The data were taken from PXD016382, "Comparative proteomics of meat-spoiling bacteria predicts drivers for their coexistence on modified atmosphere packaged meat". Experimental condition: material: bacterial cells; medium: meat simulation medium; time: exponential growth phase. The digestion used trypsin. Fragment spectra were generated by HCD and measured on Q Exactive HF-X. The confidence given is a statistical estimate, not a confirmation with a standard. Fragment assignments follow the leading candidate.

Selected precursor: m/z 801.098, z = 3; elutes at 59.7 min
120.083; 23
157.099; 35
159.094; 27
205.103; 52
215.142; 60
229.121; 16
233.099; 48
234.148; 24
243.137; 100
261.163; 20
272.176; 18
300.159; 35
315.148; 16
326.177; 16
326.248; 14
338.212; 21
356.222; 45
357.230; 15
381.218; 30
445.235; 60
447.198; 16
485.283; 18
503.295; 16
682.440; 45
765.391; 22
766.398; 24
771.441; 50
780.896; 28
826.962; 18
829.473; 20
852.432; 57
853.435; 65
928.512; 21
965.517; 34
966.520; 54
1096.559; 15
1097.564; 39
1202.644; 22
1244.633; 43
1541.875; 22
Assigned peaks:
234.148	y2+ +SK
1541.875	y14+
771.441	y14++
928.512	y16++ +WQ
233.099	b2+ +TM
447.198	b4+ +VD
826.962	y15-NH3++
205.103	a2+
300.159	VEA internal
Sequence: TMVDVWQPVVEAVQKNELTSK (0.90)
Modifications: none
Intensity explained: 22%
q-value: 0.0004
Protein's organism: Carnobacterium divergens
Observed mass: 2400.272 Da
Order not fixed by the main ion series: T1-M2, V3-D4, W6-Q7, P8-T19, S20-K21